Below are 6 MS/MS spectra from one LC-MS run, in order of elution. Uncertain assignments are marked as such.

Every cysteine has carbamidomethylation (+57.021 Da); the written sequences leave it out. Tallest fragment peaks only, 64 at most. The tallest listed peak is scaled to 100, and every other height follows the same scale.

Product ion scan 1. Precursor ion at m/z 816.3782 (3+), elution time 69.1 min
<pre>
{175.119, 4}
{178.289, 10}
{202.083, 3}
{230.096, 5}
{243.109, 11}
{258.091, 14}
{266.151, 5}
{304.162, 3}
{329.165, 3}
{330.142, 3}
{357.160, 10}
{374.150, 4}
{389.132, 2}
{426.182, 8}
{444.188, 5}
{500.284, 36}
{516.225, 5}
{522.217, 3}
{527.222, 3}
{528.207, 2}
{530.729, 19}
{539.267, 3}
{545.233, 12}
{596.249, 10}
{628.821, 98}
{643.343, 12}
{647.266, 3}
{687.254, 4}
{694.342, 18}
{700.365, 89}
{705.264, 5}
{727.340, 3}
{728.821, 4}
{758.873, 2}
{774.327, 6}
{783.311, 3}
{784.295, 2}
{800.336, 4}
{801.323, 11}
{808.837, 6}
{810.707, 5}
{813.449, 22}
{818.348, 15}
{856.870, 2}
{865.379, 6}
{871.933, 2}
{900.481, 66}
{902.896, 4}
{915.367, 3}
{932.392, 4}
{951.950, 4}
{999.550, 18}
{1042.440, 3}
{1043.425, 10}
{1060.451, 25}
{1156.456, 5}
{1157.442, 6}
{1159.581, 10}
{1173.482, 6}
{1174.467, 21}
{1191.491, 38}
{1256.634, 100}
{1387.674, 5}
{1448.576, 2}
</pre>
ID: SNQNTCINQMPCVSLGE[Methyl]PVER (highly likely)
Mass error: +3.6 ppm
Protein match: DNA-directed RNA polymerase subunit beta (rpoB, P0A8V4)
Fragment ions:
<pre>
{175.119, 4} y1
{178.289, 10} unassigned
{202.083, 3} b2
{230.096, 5} int PC-28
{243.109, 11} int NQ
{258.091, 14} int PC
{266.151, 5} unassigned
{304.162, 3} y2
{329.165, 3} unassigned
{330.142, 3} b3
{357.160, 10} int QMP
{374.150, 4} int NQM
{389.132, 2} int MPC
{426.182, 8} unassigned
{444.188, 5} b4
{500.284, 36} y4
{516.225, 5} int CINQ
{522.217, 3} unassigned
{527.222, 3} b5-18
{528.207, 2} b5-17
{530.729, 19} unassigned
{539.267, 3} unassigned
{545.233, 12} b5
{596.249, 10} unassigned
{628.821, 98} y11^2
{643.343, 12} y5
{647.266, 3} unassigned
{687.254, 4} b6-18
{694.342, 18} y12^2
{700.365, 89} y6
{705.264, 5} b6
{727.340, 3} unassigned
{728.821, 4} unassigned
{758.873, 2} unassigned
{774.327, 6} unassigned
{783.311, 3} unassigned
{784.295, 2} unassigned
{800.336, 4} b7-18
{801.323, 11} b7-17
{808.837, 6} unassigned
{810.707, 5} prec-17^3
{813.449, 22} y7
{818.348, 15} b7
{856.870, 2} unassigned
{865.379, 6} unassigned
{871.933, 2} y15^2
{900.481, 66} y8
{902.896, 4} unassigned
{915.367, 3} b8-17
{932.392, 4} b8
{951.950, 4} y16^2
{999.550, 18} y9
{1042.440, 3} b9-18
{1043.425, 10} b9-17
{1060.451, 25} b9
{1156.456, 5} unassigned
{1157.442, 6} unassigned
{1159.581, 10} y10
{1173.482, 6} b10-18
{1174.467, 21} b10-17
{1191.491, 38} b10
{1256.634, 100} y11
{1387.674, 5} y12
{1448.576, 2} b12
</pre>

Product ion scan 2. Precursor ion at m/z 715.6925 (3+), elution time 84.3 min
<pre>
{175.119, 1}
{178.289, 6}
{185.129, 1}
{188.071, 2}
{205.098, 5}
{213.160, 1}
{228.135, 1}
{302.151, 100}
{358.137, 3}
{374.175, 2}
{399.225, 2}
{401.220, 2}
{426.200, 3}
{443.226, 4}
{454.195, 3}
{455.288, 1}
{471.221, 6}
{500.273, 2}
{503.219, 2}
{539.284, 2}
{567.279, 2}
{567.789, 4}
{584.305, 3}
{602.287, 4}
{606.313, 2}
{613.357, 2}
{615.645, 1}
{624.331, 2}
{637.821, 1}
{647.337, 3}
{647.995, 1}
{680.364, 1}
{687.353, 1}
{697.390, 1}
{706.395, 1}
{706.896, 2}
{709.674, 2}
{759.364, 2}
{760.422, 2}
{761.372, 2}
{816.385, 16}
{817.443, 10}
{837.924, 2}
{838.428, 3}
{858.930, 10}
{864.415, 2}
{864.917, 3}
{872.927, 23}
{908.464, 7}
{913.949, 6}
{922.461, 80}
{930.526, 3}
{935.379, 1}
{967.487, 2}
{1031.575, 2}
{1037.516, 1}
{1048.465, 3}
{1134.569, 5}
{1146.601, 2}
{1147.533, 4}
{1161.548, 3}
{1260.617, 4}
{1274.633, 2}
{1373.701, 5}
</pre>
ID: AGDNIIISQMEHHANIVPW (almost certain)
Mass error: +3.9 ppm
Protein match: Cysteine desulfurase (sufS, Q7ADI4)
Fragment ions:
<pre>
{175.119, 1} unassigned
{178.289, 6} unassigned
{185.129, 1} unassigned
{188.071, 2} unassigned
{205.098, 5} y1
{213.160, 1} int IV
{228.135, 1} int NI
{302.151, 100} y2
{358.137, 3} b4
{374.175, 2} unassigned
{399.225, 2} unassigned
{401.220, 2} y3
{426.200, 3} unassigned
{443.226, 4} a5
{454.195, 3} b5-17
{455.288, 1} unassigned
{471.221, 6} b5
{500.273, 2} unassigned
{503.219, 2} unassigned
{539.284, 2} unassigned
{567.279, 2} b6-17
{567.789, 4} unassigned
{584.305, 3} b6
{602.287, 4} unassigned
{606.313, 2} unassigned
{613.357, 2} unassigned
{615.645, 1} unassigned
{624.331, 2} unassigned
{637.821, 1} unassigned
{647.337, 3} unassigned
{647.995, 1} unassigned
{680.364, 1} b7-17
{687.353, 1} unassigned
{697.390, 1} b7
{706.395, 1} unassigned
{706.896, 2} unassigned
{709.674, 2} unassigned
{759.364, 2} b14^2
{760.422, 2} unassigned
{761.372, 2} unassigned
{816.385, 16} b15^2
{817.443, 10} unassigned
{837.924, 2} y14^2
{838.428, 3} y14^2 isotope
{858.930, 10} unassigned
{864.415, 2} b16-17^2
{864.917, 3} b16-17^2 isotope
{872.927, 23} b16^2
{908.464, 7} unassigned
{913.949, 6} b17-17^2
{922.461, 80} b17^2
{930.526, 3} unassigned
{935.379, 1} unassigned
{967.487, 2} unassigned
{1031.575, 2} unassigned
{1037.516, 1} y18^2
{1048.465, 3} unassigned
{1134.569, 5} unassigned
{1146.601, 2} unassigned
{1147.533, 4} unassigned
{1161.548, 3} unassigned
{1260.617, 4} unassigned
{1274.633, 2} unassigned
{1373.701, 5} unassigned
</pre>

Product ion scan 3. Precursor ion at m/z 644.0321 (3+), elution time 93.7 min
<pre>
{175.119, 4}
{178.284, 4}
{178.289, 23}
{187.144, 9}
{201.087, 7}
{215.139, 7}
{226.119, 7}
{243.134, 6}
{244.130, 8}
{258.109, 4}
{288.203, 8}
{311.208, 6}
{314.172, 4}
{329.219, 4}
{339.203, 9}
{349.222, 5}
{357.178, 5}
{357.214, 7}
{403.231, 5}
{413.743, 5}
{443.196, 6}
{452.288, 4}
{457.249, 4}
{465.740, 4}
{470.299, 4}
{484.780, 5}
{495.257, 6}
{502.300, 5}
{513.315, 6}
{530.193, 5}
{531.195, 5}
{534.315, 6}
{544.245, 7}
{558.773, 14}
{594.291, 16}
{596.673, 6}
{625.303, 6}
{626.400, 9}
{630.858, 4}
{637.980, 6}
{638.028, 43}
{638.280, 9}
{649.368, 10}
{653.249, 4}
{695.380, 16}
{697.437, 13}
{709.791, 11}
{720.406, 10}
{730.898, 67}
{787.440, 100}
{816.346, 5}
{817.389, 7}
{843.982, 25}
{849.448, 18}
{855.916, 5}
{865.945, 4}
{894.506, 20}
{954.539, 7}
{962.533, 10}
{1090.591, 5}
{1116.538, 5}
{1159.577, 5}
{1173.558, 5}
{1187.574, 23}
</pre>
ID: unknown

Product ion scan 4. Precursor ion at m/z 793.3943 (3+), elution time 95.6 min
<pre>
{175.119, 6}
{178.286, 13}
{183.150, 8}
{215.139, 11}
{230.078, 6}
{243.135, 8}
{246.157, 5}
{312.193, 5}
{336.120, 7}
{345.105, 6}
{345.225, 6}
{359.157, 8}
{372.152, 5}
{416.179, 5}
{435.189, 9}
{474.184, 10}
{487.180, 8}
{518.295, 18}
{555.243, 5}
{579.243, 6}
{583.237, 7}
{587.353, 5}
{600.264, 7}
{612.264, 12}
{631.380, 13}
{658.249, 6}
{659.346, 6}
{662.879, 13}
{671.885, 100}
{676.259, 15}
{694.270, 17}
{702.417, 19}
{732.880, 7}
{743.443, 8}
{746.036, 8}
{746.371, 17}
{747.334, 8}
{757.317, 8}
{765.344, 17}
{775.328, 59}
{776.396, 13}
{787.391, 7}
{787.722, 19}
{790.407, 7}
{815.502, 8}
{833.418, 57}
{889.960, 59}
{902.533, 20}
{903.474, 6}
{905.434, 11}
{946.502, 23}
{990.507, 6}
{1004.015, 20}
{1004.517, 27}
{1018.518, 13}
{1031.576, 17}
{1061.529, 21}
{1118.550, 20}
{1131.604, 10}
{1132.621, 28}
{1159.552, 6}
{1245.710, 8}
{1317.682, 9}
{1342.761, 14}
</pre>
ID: AANDDLLNSFWLLDSE[Methyl]KGEAR (about even) or AANDDLLNSFWLLDSEKGE[Methyl]AR (about even) or AANDDLLNSFWLLDSEK[Methyl]GEAR (less likely)
Protein match: Autonomous glycyl radical cofactor (grcA, P68067)
Fragment ions for the first candidate:
<pre>
{175.119, 6} y1
{178.286, 13} unassigned
{183.150, 8} unassigned
{215.139, 11} unassigned
{230.078, 6} unassigned
{243.135, 8} unassigned
{246.157, 5} y2
{312.193, 5} unassigned
{336.120, 7} unassigned
{345.105, 6} int NDD
{345.225, 6} unassigned
{359.157, 8} unassigned
{372.152, 5} b4
{416.179, 5} unassigned
{435.189, 9} unassigned
{474.184, 10} unassigned
{487.180, 8} b5
{518.295, 18} unassigned
{555.243, 5} unassigned
{579.243, 6} unassigned
{583.237, 7} b6-17
{587.353, 5} unassigned
{600.264, 7} b6
{612.264, 12} unassigned
{631.380, 13} unassigned
{658.249, 6} unassigned
{659.346, 6} y11^2
{662.879, 13} unassigned
{671.885, 100} unassigned
{676.259, 15} unassigned
{694.270, 17} unassigned
{702.417, 19} unassigned
{732.880, 7} y12^2
{743.443, 8} unassigned
{746.036, 8} y19^3
{746.371, 17} y19^3 isotope
{747.334, 8} unassigned
{757.317, 8} unassigned
{765.344, 17} unassigned
{775.328, 59} unassigned
{776.396, 13} y13^2
{787.391, 7} prec-18^3
{787.722, 19} prec-17^3
{790.407, 7} y7
{815.502, 8} unassigned
{833.418, 57} y14^2
{889.960, 59} y15^2
{902.533, 20} unassigned
{903.474, 6} unassigned
{905.434, 11} y8
{946.502, 23} y16^2
{990.507, 6} unassigned
{1004.015, 20} y17^2
{1004.517, 27} y17^2 isotope
{1018.518, 13} y9
{1031.576, 17} unassigned
{1061.529, 21} y18^2
{1118.550, 20} y19^2
{1131.604, 10} y10
{1132.621, 28} unassigned
{1159.552, 6} unassigned
{1245.710, 8} unassigned
{1317.682, 9} y11
{1342.761, 14} unassigned
</pre>

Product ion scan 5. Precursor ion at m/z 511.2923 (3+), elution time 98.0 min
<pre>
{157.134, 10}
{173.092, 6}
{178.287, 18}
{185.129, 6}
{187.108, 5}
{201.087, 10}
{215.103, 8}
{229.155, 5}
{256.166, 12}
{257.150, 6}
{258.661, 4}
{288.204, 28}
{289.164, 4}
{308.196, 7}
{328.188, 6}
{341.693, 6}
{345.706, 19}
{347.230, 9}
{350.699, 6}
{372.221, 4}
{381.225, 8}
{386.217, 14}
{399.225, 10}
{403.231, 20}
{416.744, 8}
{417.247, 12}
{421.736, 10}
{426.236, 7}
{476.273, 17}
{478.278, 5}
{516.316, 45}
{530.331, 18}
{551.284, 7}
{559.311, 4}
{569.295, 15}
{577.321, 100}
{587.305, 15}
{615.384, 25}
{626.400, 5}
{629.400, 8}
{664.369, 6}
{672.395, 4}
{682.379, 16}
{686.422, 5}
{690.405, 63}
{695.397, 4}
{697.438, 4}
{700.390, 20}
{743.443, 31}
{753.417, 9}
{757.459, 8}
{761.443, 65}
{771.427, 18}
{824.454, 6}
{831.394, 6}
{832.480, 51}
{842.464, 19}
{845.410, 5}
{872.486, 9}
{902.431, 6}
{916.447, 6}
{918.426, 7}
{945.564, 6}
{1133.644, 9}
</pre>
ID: AALE[Methyl]STLAAITESLK (highly likely)
Mass error: +3.0 ppm
Protein match: DNA-binding protein HU-alpha (hupA, P0ACF2)
Fragment ions:
<pre>
{157.134, 10} int AL-28
{173.092, 6} unassigned
{178.287, 18} unassigned
{185.129, 6} int AL
{187.108, 5} unassigned
{201.087, 10} unassigned
{215.103, 8} unassigned
{229.155, 5} int LE[Methyl]-28
{256.166, 12} b3
{257.150, 6} int LE[Methyl]
{258.661, 4} unassigned
{288.204, 28} unassigned
{289.164, 4} y5^2
{308.196, 7} unassigned
{328.188, 6} int ALE[Methyl]
{341.693, 6} unassigned
{345.706, 19} y6^2
{347.230, 9} y3
{350.699, 6} unassigned
{372.221, 4} y7-18^2
{381.225, 8} y7^2
{386.217, 14} unassigned
{399.225, 10} b4
{403.231, 20} unassigned
{416.744, 8} y8^2
{417.247, 12} unassigned
{421.736, 10} unassigned
{426.236, 7} y12^3
{476.273, 17} y4
{478.278, 5} unassigned
{516.316, 45} unassigned
{530.331, 18} unassigned
{551.284, 7} unassigned
{559.311, 4} y5-18
{569.295, 15} b6-18
{577.321, 100} y5
{587.305, 15} b6
{615.384, 25} unassigned
{626.400, 5} unassigned
{629.400, 8} unassigned
{664.369, 6} unassigned
{672.395, 4} y6-18
{682.379, 16} b7-18
{686.422, 5} unassigned
{690.405, 63} y6
{695.397, 4} y13^2
{697.438, 4} unassigned
{700.390, 20} b7
{743.443, 31} unassigned
{753.417, 9} b8-18
{757.459, 8} unassigned
{761.443, 65} y7
{771.427, 18} b8
{824.454, 6} b9-18
{831.394, 6} unassigned
{832.480, 51} y8
{842.464, 19} b9
{845.410, 5} unassigned
{872.486, 9} unassigned
{902.431, 6} unassigned
{916.447, 6} unassigned
{918.426, 7} unassigned
{945.564, 6} y9
{1133.644, 9} y11
</pre>

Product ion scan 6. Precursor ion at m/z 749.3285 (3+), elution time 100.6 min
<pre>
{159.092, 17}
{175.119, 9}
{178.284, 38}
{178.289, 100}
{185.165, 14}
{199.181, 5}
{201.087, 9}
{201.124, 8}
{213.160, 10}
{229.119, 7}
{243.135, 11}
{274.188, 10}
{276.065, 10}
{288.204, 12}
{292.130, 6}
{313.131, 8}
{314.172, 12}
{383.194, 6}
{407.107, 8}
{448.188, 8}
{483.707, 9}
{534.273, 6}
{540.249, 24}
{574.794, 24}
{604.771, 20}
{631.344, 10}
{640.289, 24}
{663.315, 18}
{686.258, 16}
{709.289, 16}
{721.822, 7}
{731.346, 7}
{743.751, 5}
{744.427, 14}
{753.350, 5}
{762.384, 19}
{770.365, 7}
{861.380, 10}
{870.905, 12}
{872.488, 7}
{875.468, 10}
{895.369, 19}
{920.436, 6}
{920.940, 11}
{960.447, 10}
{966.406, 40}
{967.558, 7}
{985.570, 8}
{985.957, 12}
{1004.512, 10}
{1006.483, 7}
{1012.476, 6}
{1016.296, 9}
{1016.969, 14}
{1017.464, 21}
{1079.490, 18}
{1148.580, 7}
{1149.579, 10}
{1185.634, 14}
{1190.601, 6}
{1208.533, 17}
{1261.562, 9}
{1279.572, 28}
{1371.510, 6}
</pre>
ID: CDMVDDEELLELVEMEVR, carrying a sodium ion in place of a proton (+21.982 Da) at an undetermined site (highly likely)
Protein match: Elongation factor Tu (tufA, P0A6N3)
Fragment ions:
<pre>
{159.092, 17} unassigned
{175.119, 9} y1
{178.284, 38} unassigned
{178.289, 100} unassigned
{185.165, 14} unassigned
{199.181, 5} unassigned
{201.087, 9} unassigned
{201.124, 8} unassigned
{213.160, 10} unassigned
{229.119, 7} unassigned
{243.135, 11} unassigned
{274.188, 10} y2
{276.065, 10} b2
{288.204, 12} unassigned
{292.130, 6} unassigned
{313.131, 8} unassigned
{314.172, 12} unassigned
{383.194, 6} unassigned
{407.107, 8} b3
{448.188, 8} unassigned
{483.707, 9} unassigned
{534.273, 6} y4
{540.249, 24} unassigned
{574.794, 24} unassigned
{604.771, 20} unassigned
{631.344, 10} unassigned
{640.289, 24} unassigned
{663.315, 18} y5
{686.258, 16} unassigned
{709.289, 16} unassigned
{721.822, 7} unassigned
{731.346, 7} unassigned
{743.751, 5} unassigned
{744.427, 14} unassigned
{753.350, 5} unassigned
{762.384, 19} y6
{770.365, 7} unassigned
{861.380, 10} unassigned
{870.905, 12} y14^2
{872.488, 7} unassigned
{875.468, 10} y7
{895.369, 19} unassigned
{920.436, 6} y15^2
{920.940, 11} y15^2 isotope
{960.447, 10} unassigned
{966.406, 40} unassigned
{967.558, 7} unassigned
{985.570, 8} unassigned
{985.957, 12} y16^2
{1004.512, 10} y8
{1006.483, 7} unassigned
{1012.476, 6} unassigned
{1016.296, 9} b8
{1016.969, 14} unassigned
{1017.464, 21} unassigned
{1079.490, 18} unassigned
{1148.580, 7} unassigned
{1149.579, 10} unassigned
{1185.634, 14} unassigned
{1190.601, 6} unassigned
{1208.533, 17} unassigned
{1261.562, 9} unassigned
{1279.572, 28} unassigned
{1371.510, 6} b11
</pre>

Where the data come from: The biological source of the sample is Escherichia coli. Experimental condition: fraction: peptide SEC fraction 9. Peptides were produced with trypsin as the protease. MS instrument: Orbitrap Fusion Lumos | fragmentation: HCD.